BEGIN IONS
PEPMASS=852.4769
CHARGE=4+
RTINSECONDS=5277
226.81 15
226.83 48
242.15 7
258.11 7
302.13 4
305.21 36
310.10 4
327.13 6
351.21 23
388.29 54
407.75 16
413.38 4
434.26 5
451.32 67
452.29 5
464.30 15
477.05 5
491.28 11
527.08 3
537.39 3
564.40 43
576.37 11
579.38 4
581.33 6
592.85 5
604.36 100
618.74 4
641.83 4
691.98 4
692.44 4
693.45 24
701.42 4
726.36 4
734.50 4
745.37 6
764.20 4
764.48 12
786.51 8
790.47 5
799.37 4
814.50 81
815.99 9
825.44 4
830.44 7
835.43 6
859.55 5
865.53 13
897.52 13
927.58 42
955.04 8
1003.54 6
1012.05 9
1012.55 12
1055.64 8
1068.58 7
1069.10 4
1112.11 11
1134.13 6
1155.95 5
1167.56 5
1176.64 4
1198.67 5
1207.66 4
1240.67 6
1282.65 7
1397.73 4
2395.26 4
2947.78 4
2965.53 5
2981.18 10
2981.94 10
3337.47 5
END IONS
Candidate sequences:
- [TMTpro]-EGLPLLQESLNDYK[TMTpro]GFETAEIK[TMTpro] (firm)
Elemental formula: C136[13C]21H251N29[15N]6O47
Theoretical neutral mass: 3405.8853 Da
Bonds covered: 18 of 21
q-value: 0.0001
Protein match: Outer membrane protein beta-barrel domain-containing protein (Bd0100, Q6MRI0)
Position in protein: 134-155
Protein's organism: Bdellovibrio bacteriovorus
Fragment assignments:
ion	m/z
int. LQ	242.15
int. QE	258.11
int. ETA	302.13
tag ion	305.21
b1	434.26
y1	451.32
int. PLLQ	452.29
b2	491.28
y2	564.40
a3	576.37
int. PLLQE	581.33
b3	604.36
y3	693.45
b4	701.42
y4	764.48
a5	786.51
b5	814.50
y9++	815.99
int. NDYK[TMTpro]	825.44
y5	865.53
y10++	897.52
b6	927.58
y11++	955.04
y12-NH3++	1003.54
y12++	1012.05
y12++ M+1	1012.55
b7	1055.64
y14++	1112.11
y15++	1176.64
y8	1198.67
y16++	1240.67

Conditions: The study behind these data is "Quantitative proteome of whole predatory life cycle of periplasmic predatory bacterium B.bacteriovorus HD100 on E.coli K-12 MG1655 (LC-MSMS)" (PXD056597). The analysed material came from Bdellovibrio bacteriovorus HD100. The sample: strain: HD100 and K-12 MG1655; material: cell pellet; genotype: wild type; medium: Ca/HEPES buffer. enzyme=trypsin. Data were collected on Orbitrap Fusion Lumos.